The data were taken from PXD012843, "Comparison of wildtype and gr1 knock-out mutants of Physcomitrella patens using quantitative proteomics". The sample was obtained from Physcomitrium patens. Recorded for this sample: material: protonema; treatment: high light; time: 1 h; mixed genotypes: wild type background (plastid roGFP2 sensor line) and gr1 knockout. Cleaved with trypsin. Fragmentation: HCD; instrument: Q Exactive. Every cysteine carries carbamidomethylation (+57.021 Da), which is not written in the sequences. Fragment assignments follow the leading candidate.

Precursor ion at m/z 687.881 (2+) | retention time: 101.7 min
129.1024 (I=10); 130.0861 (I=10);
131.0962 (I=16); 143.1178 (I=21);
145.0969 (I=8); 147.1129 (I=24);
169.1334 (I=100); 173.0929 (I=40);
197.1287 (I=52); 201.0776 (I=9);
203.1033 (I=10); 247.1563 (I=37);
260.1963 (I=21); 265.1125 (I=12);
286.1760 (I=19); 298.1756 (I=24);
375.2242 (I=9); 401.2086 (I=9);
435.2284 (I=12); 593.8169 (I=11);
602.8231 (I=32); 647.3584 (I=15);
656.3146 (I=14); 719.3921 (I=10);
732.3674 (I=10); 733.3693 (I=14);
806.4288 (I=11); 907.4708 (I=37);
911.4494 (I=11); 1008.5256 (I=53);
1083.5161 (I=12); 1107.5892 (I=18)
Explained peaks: 129.1024 (y1-H2O), 130.0861 (y1-NH3), 143.1178 (a2), 147.1129 (y1), 260.1963 (y2), 298.1756 (PVT internal), 375.2242 (y3), 593.8169 (y12-H2O^2), 602.8231 (y12^2), 719.3921 (y7), 806.4288 (y8), 907.4708 (y9), 1008.5256 (y10), 1107.5892 (y11)
Match: AVPVTTSGSSIDIK
Estimated confidence: secure, 99%
Monoisotopic mass: 1373.7402 Da | Share of listed intensity explained: 42% | Bonds covered: 9 of 13 | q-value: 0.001 | Cleavage: one end was not made by the enzyme | Residues the ladder does not order: A1-V2, G8-I11